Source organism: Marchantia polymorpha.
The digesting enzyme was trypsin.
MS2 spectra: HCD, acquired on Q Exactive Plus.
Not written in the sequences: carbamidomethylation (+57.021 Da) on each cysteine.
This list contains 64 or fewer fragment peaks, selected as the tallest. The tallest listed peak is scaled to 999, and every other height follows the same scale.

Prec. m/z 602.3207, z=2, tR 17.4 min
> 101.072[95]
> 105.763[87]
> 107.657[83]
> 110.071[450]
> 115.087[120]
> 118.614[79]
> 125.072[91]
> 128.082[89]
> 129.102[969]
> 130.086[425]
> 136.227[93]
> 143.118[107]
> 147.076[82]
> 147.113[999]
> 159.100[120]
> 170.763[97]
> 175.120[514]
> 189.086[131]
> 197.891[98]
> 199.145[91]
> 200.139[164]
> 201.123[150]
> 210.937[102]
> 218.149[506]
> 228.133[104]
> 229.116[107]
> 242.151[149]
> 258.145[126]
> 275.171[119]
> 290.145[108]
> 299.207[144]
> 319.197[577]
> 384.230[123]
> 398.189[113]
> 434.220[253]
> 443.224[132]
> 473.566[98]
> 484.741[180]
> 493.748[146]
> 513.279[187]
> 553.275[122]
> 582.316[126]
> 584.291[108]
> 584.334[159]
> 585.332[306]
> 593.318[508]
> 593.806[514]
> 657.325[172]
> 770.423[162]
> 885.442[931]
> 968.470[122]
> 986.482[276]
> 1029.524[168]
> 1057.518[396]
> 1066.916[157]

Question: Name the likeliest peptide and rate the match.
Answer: RQVEGSLDTAK
Confidence in the match: very strong
Runners-up: none in contention

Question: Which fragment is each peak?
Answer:
101.072	immonium Q
129.102	y1-H2O
130.086	y1-NH3
147.113	y1
200.139	y2-H2O
201.123	y2-NH3
218.149	y2
228.133	int. QV
229.116	int. VE
258.145	int. GSL
319.197	y3
384.230	b3
434.220	y4
443.224	b8^2
484.741	b9-H2O^2
493.748	b9^2
513.279	b4
553.275	b5-NH3
593.318	precursor-H2O^2
593.806	precursor-NH3^2
657.325	b6
770.423	b7
885.442	b8
968.470	b9-H2O
986.482	b9
1029.524	y10-H2O
1057.518	b10

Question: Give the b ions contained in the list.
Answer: b3, b4, b6, b7, b8, b9 and b10.

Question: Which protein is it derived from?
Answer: Translation initiation factor eIF2B subunit beta (AXG93_2528s1590, A0A176WQH8), residues 291 to 301 (not unique: other genes encoding it, 1).